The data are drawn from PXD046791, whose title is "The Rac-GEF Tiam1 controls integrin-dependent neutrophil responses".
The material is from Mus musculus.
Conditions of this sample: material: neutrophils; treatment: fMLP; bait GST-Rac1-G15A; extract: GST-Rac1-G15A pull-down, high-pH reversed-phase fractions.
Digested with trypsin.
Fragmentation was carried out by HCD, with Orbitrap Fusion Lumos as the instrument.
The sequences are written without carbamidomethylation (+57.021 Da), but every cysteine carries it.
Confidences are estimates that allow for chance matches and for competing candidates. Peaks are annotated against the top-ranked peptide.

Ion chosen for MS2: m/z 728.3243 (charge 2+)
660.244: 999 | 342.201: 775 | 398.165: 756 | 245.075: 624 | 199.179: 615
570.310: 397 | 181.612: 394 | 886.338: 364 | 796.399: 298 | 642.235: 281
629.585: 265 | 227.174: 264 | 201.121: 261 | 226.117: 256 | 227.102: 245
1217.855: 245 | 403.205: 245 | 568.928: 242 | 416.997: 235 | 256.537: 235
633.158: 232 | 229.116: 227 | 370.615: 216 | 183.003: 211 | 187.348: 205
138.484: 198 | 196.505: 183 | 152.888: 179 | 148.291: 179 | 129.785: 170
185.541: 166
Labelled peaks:
ion	m/z
y6	660.24
y8	886.34
b2	227.17
b3	342.20
b5	570.31
b7	796.40
y2-H2O	245.08
y6-H2O	642.24
a2	199.18
internal-LD-CO	201.12
internal-PQ	226.12
internal-PE	227.10
internal-LD	229.12
internal-PQGD	398.17
Best match: LLDLDPEPQGDED
Probability correct: 0.85
Next best: anything else, probability 0.15
PTMs: none
Theoretical neutral mass: 1454.6413 Da
Cleavages seen: 4 of 12
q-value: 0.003
Termini: one end was not made by the enzyme